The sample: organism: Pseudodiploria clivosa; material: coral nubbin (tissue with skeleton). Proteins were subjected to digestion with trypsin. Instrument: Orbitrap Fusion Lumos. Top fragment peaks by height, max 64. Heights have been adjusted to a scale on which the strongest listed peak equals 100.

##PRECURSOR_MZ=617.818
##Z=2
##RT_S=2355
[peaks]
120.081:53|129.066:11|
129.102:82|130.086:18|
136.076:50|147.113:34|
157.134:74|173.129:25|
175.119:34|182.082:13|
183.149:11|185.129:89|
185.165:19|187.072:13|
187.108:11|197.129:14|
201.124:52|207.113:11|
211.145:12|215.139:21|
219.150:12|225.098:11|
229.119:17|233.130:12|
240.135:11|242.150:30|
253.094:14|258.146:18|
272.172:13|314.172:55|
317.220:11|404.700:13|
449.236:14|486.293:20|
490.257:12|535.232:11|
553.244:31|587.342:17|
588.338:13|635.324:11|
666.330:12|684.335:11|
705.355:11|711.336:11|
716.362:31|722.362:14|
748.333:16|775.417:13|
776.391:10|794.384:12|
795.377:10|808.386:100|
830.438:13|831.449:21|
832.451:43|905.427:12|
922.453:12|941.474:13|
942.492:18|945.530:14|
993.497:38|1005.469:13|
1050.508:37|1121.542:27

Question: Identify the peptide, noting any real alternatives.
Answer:
1) LAGAQQIHSFY [99%]

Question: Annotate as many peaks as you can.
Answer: 185.13: b2; 157.13: a2; 120.08: immonium F; 136.08: immonium Y; 993.50: y8; 1050.51: y9; 553.24: y4; 242.15: b3; 1121.54: y10; 182.08: y1; 905.43: y7-NH3; 666.33: y5; 922.45: y7; 794.38: y6; 535.23: y4-H2O; 776.39: y6-H2O

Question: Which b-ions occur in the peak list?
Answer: b2 and b3.

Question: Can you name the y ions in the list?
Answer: y1, y4, y5, y6, y7, y8, y9 and y10.

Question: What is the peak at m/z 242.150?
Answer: The ion observed at m/z 242.150 is b3. It represents the first 3 residues (LAG), charge 1+.

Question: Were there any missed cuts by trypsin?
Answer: Missed cleavages: none.